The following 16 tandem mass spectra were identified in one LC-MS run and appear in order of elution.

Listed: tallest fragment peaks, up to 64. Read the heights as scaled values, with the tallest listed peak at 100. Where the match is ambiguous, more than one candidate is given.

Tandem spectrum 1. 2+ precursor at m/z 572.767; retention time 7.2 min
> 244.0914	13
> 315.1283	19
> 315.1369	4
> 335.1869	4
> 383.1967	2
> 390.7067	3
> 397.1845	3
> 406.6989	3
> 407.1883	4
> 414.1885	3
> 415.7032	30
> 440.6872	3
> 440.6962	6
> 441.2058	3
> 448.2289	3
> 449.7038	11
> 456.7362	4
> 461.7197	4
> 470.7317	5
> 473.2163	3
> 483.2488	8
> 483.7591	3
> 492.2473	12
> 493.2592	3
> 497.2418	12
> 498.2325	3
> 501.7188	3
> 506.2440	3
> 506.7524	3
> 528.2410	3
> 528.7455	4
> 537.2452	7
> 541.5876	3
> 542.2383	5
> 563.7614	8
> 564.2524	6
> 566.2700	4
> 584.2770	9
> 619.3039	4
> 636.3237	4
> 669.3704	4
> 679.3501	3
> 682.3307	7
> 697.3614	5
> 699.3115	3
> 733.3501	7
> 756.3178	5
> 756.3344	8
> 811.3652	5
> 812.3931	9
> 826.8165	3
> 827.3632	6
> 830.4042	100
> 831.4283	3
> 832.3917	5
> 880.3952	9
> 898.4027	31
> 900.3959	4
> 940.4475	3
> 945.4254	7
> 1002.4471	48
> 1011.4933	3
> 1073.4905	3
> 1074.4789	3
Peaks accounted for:
619.3039	y(5)
733.3501	y(6) +N
830.4042	y(7) +P
415.7032	y(7)²⁺
945.4254	y(8) +D
473.2163	y(8)²⁺
1002.4471	y(9) +G
501.7188	y(9)²⁺
1073.4905	y(10) +A
537.2452	y(10)²⁺
315.1283	b(4)
682.3307	b(7) +PNR
811.3652	b(8) +E
898.4027	b(9) +S
449.7038	b(9)²⁺
1011.4933	b(10) +L
506.2440	b(10)²⁺
812.3931	y(7)-H2O
406.6989	y(7)-H2O²⁺
407.1883	y(7)-NH3²⁺
528.2410	y(10)-H2O²⁺
397.1845	b(8)-H2O²⁺
880.3952	b(9)-H2O
440.6962	b(9)-H2O²⁺
497.2418	b(10)-H2O²⁺
563.7614	precursor-H2O²⁺
564.2524	precursor-NH3²⁺
244.0914	internal AGD
584.2770	internal PNRES
697.3614	internal PNRESL
528.7455	y(10)-H2O²⁺ iso1
Best match: AAGDPNRESLD
P(correct): 99%
Matched intensity: 74% | Bond coverage: 10 of 10 | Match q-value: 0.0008

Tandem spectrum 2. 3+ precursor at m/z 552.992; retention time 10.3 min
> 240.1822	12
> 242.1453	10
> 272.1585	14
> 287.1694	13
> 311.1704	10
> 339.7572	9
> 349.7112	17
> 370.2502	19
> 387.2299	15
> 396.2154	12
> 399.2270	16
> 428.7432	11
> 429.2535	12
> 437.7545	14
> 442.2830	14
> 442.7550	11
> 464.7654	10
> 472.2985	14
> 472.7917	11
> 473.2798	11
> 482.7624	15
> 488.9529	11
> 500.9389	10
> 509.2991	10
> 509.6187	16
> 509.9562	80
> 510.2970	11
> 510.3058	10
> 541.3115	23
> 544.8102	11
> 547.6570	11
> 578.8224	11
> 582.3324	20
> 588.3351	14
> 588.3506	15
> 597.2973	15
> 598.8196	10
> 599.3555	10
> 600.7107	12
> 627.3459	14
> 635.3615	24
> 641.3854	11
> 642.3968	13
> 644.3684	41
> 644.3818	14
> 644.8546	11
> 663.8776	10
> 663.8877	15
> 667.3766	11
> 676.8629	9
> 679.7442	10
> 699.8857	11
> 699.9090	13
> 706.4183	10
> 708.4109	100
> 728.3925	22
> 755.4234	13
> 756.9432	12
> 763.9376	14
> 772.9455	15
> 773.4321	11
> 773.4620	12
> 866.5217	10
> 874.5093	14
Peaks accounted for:
588.3351	y(5)
773.4620	y(7) +GK
387.2299	y(7)²⁺
874.5093	y(8) +T
437.7545	y(8)²⁺
473.2798	y(9)²⁺ +A
644.3684	y(13)²⁺
708.4109	y(14)²⁺ +K
242.1453	b(2) +LQ
370.2502	b(3) +K
641.3854	b(6) +SLA
442.7550	b(9)²⁺ +AAT
599.3555	b(12)²⁺ +GKQ
663.8776	b(13)²⁺ +E
349.7112	y(6)-H2O²⁺
428.7432	y(8)-H2O²⁺
464.7654	y(9)-NH3²⁺
635.3615	y(13)-H2O²⁺
699.9090	y(14)-NH3²⁺
763.9376	y(15)-NH3²⁺
866.5217	b(9)-H2O
287.1694	internal TGK
Best match: LQKSLAAATGKQELAK
P(correct): 99%
Matched intensity: 40% | Bond coverage: 9 of 15 | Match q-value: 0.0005

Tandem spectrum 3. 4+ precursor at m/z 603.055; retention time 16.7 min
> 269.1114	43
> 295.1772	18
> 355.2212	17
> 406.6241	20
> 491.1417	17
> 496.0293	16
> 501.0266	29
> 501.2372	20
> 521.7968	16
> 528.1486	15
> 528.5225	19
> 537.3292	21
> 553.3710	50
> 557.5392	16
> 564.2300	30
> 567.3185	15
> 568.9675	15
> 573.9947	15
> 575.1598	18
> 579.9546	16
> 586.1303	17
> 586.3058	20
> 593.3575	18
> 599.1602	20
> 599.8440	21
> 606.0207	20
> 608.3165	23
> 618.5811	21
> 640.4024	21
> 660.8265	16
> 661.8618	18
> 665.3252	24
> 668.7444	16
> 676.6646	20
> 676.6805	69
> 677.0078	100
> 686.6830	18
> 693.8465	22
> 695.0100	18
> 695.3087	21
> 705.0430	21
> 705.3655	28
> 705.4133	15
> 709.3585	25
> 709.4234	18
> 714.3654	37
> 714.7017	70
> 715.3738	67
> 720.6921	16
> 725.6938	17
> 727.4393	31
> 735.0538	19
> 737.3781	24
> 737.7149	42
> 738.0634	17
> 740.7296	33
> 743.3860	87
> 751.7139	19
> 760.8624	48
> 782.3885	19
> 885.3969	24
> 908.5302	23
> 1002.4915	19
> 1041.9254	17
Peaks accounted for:
269.1114	y(2) +SY
885.3969	y(14)²⁺
553.3710	b(5)
640.4024	b(6) +S
727.4393	b(7) +S
676.6805	b(17)³⁺
714.3654	b(18)³⁺ +L
743.3860	b(19)³⁺ +S
709.4234	b(7)-H2O
355.2212	b(7)-H2O²⁺
608.3165	b(11)-H2O²⁺
737.3781	b(13)-NH3²⁺
714.7017	b(18)³⁺ iso1
Best match: KPLTLSSYQTNKERHDELSY
P(correct): 90%
Matched intensity: 31% | Bond coverage: 6 of 19 | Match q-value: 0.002

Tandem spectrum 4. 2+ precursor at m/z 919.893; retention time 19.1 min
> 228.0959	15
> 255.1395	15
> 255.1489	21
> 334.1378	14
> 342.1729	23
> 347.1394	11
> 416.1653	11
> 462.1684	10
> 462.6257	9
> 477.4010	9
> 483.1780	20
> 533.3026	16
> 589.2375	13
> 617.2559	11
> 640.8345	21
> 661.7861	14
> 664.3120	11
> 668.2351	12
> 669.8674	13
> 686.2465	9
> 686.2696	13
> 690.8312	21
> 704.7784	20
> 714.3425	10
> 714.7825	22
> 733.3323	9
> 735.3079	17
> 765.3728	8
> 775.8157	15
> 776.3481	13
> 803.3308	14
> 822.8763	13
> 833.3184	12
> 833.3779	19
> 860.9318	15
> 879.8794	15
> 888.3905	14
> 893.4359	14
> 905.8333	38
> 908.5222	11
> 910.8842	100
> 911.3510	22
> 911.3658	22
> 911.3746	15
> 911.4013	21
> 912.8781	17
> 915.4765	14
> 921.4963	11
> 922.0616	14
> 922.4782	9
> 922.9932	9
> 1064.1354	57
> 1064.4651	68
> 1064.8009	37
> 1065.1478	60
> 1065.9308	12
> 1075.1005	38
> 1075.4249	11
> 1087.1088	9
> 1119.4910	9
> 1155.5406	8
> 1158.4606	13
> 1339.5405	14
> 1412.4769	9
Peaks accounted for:
255.1489	y(2) +VH
342.1729	y(3) +S
776.3481	y(14)²⁺
833.3779	y(15)²⁺ +N
462.1684	b(4)
686.2465	b(6) +HS
833.3184	b(7) +F
1075.4249	b(9) +NQ
1339.5405	b(11) +TY
668.2351	b(6)-H2O
1158.4606	b(10)-H2O
704.7784	b(12)-H2O²⁺
347.1394	a(3)
910.8842	precursor-H2O²⁺
911.3746	precursor-NH3²⁺
Best match: (ac)-MNSSHSFNQTYSASVH
P(correct): 99%
Matched intensity: 25% | Bond coverage: 9 of 15 | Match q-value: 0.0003

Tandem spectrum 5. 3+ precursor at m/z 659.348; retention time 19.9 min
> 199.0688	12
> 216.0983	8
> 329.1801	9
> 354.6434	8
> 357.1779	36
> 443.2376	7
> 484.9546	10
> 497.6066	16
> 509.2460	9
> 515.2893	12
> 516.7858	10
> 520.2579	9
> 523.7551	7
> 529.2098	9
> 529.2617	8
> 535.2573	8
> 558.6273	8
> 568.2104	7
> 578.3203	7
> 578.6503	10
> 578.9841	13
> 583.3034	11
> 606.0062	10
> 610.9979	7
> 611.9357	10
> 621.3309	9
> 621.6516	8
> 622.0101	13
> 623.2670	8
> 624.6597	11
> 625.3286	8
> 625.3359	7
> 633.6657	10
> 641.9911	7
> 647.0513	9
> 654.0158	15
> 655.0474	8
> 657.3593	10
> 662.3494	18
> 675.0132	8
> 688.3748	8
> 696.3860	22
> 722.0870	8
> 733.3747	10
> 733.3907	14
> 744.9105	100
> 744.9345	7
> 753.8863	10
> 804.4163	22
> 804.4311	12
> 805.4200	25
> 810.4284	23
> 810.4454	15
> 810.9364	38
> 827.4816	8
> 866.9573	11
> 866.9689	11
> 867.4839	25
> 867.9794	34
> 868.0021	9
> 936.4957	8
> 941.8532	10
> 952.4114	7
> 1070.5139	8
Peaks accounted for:
662.3494	y(6)
733.3907	y(7) +A
804.4163	y(8) +A
515.2893	y(10)²⁺ +PK
696.3860	y(13)²⁺ +KYA
744.9105	y(14)²⁺ +P
810.4284	y(15)²⁺ +M
866.9689	y(16)²⁺ +L
578.3203	y(16)³⁺
621.3309	y(17)³⁺ +E
357.1779	b(3) +NEL
216.0983	a(2)
329.1801	a(3)
520.2579	internal MPKY
578.6503	y(16)³⁺ iso1
578.9841	y(16)³⁺ iso2
810.9364	y(15)²⁺ iso1
Best match: NELMPKYAPKAASARTDL
P(correct): 90%
Matched intensity: 42% | Bond coverage: 9 of 17 | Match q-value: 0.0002

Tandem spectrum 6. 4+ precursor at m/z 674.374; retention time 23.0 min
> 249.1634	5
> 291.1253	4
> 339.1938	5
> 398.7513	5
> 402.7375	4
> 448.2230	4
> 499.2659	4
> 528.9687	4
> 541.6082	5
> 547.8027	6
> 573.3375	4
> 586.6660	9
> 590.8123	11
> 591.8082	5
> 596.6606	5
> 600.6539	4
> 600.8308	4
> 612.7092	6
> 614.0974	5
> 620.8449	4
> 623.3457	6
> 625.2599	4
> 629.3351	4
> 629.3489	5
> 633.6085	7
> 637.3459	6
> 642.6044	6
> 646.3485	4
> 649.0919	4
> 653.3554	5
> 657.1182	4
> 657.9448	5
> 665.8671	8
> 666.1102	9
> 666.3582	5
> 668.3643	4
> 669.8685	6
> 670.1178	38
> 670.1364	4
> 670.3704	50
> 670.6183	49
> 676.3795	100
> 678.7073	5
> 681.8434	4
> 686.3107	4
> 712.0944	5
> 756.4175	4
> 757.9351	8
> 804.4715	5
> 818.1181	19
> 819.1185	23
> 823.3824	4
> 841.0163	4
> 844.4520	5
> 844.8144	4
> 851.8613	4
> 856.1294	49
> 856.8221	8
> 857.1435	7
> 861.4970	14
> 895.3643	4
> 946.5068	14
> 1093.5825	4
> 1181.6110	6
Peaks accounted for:
676.3795	y(5)
804.4715	y(6) +K
402.7375	y(6)²⁺
861.4970	y(7) +G
1093.5825	y(9) +TM
590.8123	y(10)²⁺ +S
818.1181	y(20)³⁺
856.1294	y(21)³⁺ +N
499.2659	b(8)²⁺
637.3459	b(10)²⁺ +LY
757.9351	b(12)²⁺ +IK
646.3485	y(11)-NH3²⁺
669.8685	precursor-H2O⁴⁺
670.1178	precursor-NH3⁴⁺
448.2230	internal KSTM
670.3704	precursor-NH3⁴⁺ iso1
670.6183	precursor-NH3⁴⁺ iso2
Best match: KNWQNVRALYIKSTMGKPQRLY
P(correct): 90%
Matched intensity: 58% | Bond coverage: 9 of 21 | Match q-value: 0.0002

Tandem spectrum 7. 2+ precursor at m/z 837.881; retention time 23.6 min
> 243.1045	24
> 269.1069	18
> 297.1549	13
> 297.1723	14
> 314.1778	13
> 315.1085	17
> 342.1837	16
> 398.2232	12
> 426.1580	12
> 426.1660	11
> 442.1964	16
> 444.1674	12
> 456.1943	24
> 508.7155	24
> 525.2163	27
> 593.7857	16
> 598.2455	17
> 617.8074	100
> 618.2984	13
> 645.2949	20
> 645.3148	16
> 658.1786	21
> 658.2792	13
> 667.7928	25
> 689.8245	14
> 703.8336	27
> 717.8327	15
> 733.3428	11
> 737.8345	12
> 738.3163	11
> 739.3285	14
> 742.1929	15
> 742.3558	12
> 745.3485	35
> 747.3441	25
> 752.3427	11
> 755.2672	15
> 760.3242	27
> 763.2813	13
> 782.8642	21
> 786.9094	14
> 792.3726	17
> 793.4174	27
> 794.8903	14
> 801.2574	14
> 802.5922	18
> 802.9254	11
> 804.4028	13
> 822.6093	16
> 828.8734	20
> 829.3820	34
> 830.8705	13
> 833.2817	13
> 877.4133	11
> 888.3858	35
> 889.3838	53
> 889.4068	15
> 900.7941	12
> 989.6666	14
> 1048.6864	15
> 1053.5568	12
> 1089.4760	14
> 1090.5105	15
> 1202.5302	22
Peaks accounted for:
645.2949	y(5)
760.3242	y(6) +D
888.3858	y(7) +Q
1202.5302	y(10) +NSL
745.3485	y(13)²⁺ +GVM
243.1045	b(3) +ANG
342.1837	b(4) +V
593.7857	b(11)²⁺
703.8336	b(13)²⁺ +YG
747.3441	b(14)²⁺ +S
658.2792	y(11)-H2O²⁺
456.1943	b(5)-NH3
828.8734	precursor-H2O²⁺
829.3820	precursor-NH3²⁺
Best match: ANGVMNSLQDRYGSY
P(correct): 99%
Matched intensity: 28% | Bond coverage: 10 of 14 | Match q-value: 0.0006

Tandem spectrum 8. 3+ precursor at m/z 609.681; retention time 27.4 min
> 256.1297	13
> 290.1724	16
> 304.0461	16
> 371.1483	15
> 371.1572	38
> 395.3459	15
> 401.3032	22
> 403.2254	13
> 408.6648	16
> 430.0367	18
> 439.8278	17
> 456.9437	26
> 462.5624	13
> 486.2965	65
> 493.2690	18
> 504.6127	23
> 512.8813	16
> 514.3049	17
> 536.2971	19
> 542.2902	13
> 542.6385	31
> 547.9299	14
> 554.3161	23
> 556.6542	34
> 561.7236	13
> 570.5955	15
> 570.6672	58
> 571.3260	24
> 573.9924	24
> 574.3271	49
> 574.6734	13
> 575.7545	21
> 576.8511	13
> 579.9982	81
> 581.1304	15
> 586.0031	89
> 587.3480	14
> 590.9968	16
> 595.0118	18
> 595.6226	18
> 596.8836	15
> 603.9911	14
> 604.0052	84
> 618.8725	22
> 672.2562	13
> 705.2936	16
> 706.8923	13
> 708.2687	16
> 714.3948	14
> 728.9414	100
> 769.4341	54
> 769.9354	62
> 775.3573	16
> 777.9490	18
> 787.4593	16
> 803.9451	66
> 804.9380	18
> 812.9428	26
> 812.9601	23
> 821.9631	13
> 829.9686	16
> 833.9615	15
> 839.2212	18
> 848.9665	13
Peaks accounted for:
290.1724	y(3) +SLA
728.9414	y(12)²⁺
829.9686	y(14)²⁺ +SD
586.0031	y(15)³⁺ +P
256.1297	b(3) +APS
371.1572	b(4) +D
769.4341	b(13)²⁺
812.9428	b(14)²⁺ +S
777.9490	y(13)-NH3²⁺
803.9451	b(14)-H2O²⁺
604.0052	precursor-NH3³⁺
769.9354	b(13)²⁺ iso1
Best match: APSDPRLRQFLQKSLA
P(correct): 90%
Matched intensity: 35% | Bond coverage: 6 of 15 | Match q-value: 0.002

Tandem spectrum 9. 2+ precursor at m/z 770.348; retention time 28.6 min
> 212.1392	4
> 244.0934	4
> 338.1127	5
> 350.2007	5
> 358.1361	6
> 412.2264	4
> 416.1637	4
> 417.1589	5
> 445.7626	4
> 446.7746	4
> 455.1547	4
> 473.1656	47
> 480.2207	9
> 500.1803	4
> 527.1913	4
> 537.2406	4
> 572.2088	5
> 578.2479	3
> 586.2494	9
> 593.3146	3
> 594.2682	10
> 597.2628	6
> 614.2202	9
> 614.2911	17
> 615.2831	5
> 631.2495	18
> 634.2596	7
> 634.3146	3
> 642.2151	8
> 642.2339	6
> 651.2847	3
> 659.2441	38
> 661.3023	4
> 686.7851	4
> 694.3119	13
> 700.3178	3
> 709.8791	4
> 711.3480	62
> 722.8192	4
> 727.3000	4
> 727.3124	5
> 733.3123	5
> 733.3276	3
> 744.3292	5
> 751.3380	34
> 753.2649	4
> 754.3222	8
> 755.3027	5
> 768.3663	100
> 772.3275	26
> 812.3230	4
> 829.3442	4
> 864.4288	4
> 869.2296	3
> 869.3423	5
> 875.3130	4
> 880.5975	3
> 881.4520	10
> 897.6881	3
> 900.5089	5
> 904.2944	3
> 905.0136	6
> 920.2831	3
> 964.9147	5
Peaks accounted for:
614.2911	y(6)
711.3480	y(7) +P
768.3663	y(8) +G
881.4520	y(9) +I
244.0934	b(2) +DQ
358.1361	b(3) +N
473.1656	b(4) +D
659.2441	b(5) +W
772.3275	b(6) +I
829.3442	b(7) +G
597.2628	y(6)-NH3
694.3119	y(7)-NH3
751.3380	y(8)-NH3
864.4288	y(9)-NH3
455.1547	b(4)-H2O
642.2151	b(5)-NH3
754.3222	b(6)-H2O
755.3027	b(6)-NH3
812.3230	b(7)-NH3
631.2495	a(5)
744.3292	a(6)
537.2406	internal PPNNN
594.2682	internal PPNNNG
Best match: DQNDWIGPPNNNGV
P(correct): 99%
Matched intensity: 70% | Bond coverage: 7 of 13 | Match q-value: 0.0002

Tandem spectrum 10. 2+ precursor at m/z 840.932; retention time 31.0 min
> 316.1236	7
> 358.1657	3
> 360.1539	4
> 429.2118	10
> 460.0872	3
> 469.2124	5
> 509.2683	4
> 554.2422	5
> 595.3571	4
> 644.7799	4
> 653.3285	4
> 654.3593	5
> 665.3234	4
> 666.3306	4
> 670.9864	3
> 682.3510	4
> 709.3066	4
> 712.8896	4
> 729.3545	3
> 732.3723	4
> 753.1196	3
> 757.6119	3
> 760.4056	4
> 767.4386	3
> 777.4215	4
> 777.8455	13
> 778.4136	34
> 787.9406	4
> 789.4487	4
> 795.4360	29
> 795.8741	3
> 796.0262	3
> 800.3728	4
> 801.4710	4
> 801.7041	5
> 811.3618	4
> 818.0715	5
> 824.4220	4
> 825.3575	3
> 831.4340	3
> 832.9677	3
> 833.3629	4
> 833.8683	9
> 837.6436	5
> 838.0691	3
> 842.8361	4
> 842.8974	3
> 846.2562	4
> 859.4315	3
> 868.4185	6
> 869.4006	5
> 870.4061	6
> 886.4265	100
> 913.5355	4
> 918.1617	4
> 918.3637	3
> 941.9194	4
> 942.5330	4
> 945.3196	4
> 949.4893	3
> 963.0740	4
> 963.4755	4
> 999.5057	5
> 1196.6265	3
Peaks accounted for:
886.4265	y(9)
999.5057	y(10) +L
316.1236	b(3) +SNN
429.2118	b(4) +L
682.3510	b(7) +GPV
795.4360	b(8) +L
360.1539	y(4)-H2O
868.4185	y(9)-H2O
869.4006	y(9)-NH3
665.3234	b(7)-NH3
777.4215	b(8)-H2O
778.4136	b(8)-NH3
654.3593	a(7)
767.4386	a(8)
509.2683	internal PPTNV
870.4061	y(9)-NH3 iso1
Best match: SNNLGPVLPPTNVGSNT
P(correct): 90%
Matched intensity: 54% | Bond coverage: 4 of 16 | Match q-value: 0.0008

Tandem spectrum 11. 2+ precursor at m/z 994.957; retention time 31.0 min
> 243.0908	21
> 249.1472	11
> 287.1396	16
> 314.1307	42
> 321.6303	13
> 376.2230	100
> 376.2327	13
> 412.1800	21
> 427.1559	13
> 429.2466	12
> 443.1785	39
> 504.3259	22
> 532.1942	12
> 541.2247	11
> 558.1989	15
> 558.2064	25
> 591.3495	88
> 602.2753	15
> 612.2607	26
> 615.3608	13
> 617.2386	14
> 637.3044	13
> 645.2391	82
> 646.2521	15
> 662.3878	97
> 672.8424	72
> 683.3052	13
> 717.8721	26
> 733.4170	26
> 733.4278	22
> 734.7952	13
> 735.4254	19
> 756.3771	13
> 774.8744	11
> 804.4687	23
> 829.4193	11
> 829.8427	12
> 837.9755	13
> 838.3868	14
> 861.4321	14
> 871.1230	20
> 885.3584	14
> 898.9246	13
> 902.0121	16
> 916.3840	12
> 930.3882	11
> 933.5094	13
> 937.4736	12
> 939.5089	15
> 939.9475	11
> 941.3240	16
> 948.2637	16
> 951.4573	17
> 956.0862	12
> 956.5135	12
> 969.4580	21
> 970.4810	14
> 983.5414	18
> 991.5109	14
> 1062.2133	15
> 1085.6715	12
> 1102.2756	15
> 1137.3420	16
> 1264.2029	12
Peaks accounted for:
376.2230	y(3) +PLF
504.3259	y(4) +K
591.3495	y(5) +S
662.3878	y(6) +A
733.4278	y(7) +A
804.4687	y(8) +A
933.5094	y(9) +E
672.8424	y(13)²⁺
838.3868	y(16)²⁺ +EDS
314.1307	b(3) +(ac)-AEA
443.1785	b(4) +E
558.2064	b(5) +D
645.2391	b(6) +S
617.2386	a(6)
541.2247	internal PGEQE
612.2607	internal PGEQEA
Best match: (ac)-AEAEDSPGEQEAAASKPLF
P(correct): 99%
Matched intensity: 49% | Bond coverage: 11 of 18 | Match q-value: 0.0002

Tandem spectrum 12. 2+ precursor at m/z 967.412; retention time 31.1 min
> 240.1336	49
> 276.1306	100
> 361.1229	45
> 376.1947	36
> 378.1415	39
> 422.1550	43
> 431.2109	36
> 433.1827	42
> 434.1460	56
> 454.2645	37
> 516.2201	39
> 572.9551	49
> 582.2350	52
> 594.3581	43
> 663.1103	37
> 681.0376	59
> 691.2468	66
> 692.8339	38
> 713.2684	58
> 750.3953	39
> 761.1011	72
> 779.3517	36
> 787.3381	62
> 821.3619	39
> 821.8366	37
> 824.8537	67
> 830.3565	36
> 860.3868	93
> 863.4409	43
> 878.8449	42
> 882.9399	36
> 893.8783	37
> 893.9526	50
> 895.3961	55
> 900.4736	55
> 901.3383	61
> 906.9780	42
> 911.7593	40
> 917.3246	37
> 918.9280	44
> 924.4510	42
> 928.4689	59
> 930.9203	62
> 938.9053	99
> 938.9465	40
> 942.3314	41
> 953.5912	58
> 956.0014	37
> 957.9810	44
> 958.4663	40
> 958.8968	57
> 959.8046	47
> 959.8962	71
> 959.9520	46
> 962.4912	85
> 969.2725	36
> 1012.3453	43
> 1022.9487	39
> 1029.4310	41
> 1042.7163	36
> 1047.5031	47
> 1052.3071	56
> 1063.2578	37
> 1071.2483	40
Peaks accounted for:
378.1415	y(3) +NNM
582.2350	y(5) +GF
713.2684	y(6) +M
901.3383	y(8) +GM
1029.4310	y(9) +K
893.8783	y(17)²⁺
276.1306	b(2) +FQ
361.1229	y(3)-NH3
376.1947	a(3)
958.8968	precursor-NH3²⁺
Best match: FQQGAAGNMKGMMGFNNM
P(correct): 90%
Matched intensity: 17% | Bond coverage: 7 of 17 | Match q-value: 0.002

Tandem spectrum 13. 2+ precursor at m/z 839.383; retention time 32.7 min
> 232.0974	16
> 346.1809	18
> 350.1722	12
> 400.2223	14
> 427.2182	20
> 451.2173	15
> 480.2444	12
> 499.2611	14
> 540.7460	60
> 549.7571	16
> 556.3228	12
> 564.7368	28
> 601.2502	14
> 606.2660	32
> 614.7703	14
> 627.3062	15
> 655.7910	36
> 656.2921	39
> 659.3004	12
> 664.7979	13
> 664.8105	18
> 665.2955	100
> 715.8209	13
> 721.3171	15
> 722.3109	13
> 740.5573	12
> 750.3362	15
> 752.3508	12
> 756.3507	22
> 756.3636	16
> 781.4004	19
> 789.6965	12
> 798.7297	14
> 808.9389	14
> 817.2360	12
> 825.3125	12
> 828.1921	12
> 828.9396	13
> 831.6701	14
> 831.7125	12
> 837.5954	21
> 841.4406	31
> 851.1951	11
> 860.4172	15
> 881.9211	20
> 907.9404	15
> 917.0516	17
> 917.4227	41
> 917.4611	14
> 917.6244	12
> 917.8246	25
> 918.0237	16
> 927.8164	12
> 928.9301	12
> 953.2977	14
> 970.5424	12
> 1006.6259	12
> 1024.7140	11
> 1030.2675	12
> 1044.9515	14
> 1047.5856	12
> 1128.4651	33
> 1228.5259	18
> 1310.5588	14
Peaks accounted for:
350.1722	y(3) +MLS
451.2173	y(4) +T
427.2182	b(4)
627.3062	b(6) +AE
756.3507	b(7) +E
1128.4651	b(11)
480.2444	b(5)-H2O
1310.5588	b(13)-H2O
Best match: TEPVAEEGEDAVTMLS
P(correct): 90%
Matched intensity: 12% | Bond coverage: 6 of 15 | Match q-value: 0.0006

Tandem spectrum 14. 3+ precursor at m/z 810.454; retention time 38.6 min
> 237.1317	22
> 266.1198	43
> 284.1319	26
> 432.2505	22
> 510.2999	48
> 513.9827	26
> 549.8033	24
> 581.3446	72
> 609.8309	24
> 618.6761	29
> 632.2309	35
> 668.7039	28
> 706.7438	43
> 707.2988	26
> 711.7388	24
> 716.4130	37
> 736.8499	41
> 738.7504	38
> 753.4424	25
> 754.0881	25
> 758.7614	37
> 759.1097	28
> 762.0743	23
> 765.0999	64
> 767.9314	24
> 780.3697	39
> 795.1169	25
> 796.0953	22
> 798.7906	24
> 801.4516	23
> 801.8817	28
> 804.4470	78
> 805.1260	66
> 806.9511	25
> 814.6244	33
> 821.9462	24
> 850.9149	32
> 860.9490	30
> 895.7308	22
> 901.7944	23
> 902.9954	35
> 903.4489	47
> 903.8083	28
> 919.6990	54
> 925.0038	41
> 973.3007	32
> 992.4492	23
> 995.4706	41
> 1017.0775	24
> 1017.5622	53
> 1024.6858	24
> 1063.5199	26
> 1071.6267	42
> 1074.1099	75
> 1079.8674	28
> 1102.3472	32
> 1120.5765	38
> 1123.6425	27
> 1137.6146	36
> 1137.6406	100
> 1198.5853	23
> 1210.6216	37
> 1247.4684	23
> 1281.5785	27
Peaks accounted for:
284.1319	y(2) +QH
510.2999	y(4) +LL
581.3446	y(5) +A
549.8033	y(9)²⁺
609.8309	b(11)²⁺
860.9490	b(15)²⁺
925.0038	b(16)²⁺ +K
1017.0775	b(18)²⁺ +AL
1137.6406	b(20)²⁺ +LQ
1071.6267	b(10)-H2O
804.4470	precursor-H2O³⁺
Best match: AFGRLSTSIRELQNFKALLQH
P(correct): 90%
Matched intensity: 23% | Bond coverage: 8 of 20 | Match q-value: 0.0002

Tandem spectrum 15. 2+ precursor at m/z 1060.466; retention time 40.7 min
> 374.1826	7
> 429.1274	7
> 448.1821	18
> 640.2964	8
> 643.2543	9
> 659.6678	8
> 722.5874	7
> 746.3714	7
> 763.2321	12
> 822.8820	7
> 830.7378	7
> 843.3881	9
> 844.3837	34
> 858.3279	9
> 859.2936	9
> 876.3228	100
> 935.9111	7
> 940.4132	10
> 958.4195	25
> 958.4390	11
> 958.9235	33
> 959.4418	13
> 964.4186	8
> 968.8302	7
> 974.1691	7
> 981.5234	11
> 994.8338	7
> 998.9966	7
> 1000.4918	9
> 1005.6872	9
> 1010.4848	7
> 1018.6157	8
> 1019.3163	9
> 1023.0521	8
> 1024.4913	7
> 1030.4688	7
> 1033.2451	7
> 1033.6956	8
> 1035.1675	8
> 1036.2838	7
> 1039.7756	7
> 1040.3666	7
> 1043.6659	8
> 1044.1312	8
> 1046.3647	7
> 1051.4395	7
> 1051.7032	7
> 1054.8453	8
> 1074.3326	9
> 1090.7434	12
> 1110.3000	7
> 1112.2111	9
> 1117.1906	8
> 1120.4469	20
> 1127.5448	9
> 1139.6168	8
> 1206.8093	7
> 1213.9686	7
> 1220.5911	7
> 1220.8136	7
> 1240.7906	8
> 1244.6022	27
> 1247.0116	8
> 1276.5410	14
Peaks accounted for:
448.1821	y(3) +DQW
844.3837	y(7)
1000.4918	y(8) +R
1244.6022	y(10) +PF
763.2321	b(7)
876.3228	b(8) +L
1120.4469	b(10) +PF
1276.5410	b(11) +R
958.4195	b(17)²⁺
859.2936	b(8)-NH3
640.2964	internal PEGLDQ
958.9235	b(17)²⁺ iso1
Best match: DDSDSENLPFRPEGLDQW
P(correct): 90%
Matched intensity: 42% | Bond coverage: 6 of 17 | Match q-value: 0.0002

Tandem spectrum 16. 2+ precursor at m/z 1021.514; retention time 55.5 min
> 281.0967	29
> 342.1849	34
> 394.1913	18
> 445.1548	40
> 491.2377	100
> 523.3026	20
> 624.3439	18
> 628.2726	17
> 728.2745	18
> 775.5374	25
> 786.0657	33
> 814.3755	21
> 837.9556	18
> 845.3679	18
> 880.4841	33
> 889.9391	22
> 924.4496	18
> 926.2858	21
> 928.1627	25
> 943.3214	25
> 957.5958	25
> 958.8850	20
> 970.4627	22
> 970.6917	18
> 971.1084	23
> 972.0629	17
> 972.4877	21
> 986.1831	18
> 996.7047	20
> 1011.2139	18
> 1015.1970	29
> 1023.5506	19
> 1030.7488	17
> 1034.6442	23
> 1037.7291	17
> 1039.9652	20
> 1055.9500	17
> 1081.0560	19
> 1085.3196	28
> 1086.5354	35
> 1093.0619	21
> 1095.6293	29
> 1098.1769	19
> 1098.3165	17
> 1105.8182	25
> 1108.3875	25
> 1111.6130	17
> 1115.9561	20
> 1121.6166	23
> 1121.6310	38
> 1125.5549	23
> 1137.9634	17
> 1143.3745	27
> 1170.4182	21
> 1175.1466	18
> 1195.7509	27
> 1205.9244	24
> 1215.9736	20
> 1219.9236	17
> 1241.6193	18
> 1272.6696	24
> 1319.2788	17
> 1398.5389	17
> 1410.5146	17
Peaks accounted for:
281.0967	y(2) +MM
491.2377	y(4) +PL
445.1548	b(4)
845.3679	b(8)
1086.5354	b(10) +KL
728.2745	b(7)-H2O
Best match: (ac)-ADESETAVKLPAPSLPLMM
P(correct): 90%
Matched intensity: 16% | Bond coverage: 5 of 18 | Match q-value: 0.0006

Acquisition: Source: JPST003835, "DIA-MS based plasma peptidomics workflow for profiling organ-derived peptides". The analysed material came from Mus musculus. The workflow contained no protease digestion step. The measurements were made on timsTOF HT.